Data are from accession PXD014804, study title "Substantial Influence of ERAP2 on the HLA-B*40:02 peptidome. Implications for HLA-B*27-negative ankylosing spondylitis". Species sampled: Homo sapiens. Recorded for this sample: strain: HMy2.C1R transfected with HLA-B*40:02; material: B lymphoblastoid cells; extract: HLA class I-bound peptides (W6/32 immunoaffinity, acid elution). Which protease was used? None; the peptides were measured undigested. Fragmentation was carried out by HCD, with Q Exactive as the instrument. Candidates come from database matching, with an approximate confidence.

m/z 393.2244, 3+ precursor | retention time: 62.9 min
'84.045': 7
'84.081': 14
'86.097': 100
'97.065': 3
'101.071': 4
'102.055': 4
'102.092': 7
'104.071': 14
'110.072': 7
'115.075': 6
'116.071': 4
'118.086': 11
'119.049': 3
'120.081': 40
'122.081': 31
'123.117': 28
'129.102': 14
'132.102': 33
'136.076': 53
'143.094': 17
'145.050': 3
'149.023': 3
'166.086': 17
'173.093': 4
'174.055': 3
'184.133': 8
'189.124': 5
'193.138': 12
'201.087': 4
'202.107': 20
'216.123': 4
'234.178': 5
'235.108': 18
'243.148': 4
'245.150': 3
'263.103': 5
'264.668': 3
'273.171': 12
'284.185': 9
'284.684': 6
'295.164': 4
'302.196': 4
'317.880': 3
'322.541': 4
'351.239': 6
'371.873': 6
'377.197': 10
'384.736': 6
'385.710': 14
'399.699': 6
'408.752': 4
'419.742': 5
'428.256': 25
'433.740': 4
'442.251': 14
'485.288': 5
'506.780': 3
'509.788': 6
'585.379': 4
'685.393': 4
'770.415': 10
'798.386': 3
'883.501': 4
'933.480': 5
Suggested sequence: KERLDQIYL [strong]
Calculated monoisotopic mass: 1176.6503 Da | Organism: Homo sapiens | Measured neutral mass: 1176.651 Da
Labelled peaks: immonium E-H2O = 84.045; immonium K-NH3 = 84.081; immonium L/I = 86.097; immonium Q = 101.071; immonium E = 102.055; y1 = 132.102; immonium Y = 136.076; y2 = 295.164; b6-NH3^2 = 377.197; b6^2 = 385.710; b7-NH3^2 = 433.740; b7^2 = 442.251; b6 = 770.415; b7 = 883.501